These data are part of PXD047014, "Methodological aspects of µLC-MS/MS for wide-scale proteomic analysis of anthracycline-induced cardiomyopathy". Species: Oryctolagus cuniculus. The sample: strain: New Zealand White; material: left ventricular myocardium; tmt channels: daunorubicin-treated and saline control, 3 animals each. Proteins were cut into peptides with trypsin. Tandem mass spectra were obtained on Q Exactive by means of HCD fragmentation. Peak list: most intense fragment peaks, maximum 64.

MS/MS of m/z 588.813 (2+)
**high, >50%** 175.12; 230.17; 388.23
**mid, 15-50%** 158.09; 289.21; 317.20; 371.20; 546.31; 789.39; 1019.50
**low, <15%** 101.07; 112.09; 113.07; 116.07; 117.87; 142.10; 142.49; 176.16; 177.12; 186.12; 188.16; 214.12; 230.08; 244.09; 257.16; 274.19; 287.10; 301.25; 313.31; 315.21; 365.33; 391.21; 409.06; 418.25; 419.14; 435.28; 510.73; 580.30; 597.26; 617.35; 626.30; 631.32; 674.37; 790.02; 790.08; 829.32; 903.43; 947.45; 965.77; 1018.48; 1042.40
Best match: (+229.16)-STQAGDNVR (0.99)
Mods: a TMT 6/10/11-plex tag on the N-terminus; Chemical formula: C44[13C]4H82N15[15N]O18; Calculated mass: 1175.6098 Da; Intensity explained: 71%; Bond coverage: 8 of 8; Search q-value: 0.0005; Observed mass: 1175.611 Da; Residues whose order the peaks leave open: none
Explained peaks: y(1) (175.12), y(2) (274.19), y(3) (388.23), y(6) (631.32), b(1) (317.20), b(2) (418.25), b(3) (546.31), b(4) (617.35), b(5) (674.37), b(6) (789.39), b(7) (903.43), y(1)-17 (158.09), y(2)-17 (257.16), y(3)-17 (371.20), a(1) (289.21), p-17(2+) (580.30), NV-28 internal (186.12), NV internal (214.12), DN internal (230.08), AGD internal (244.09), GDN internal (287.10), Q immonium (101.07), R-17 immonium (112.09), tag ion (230.17)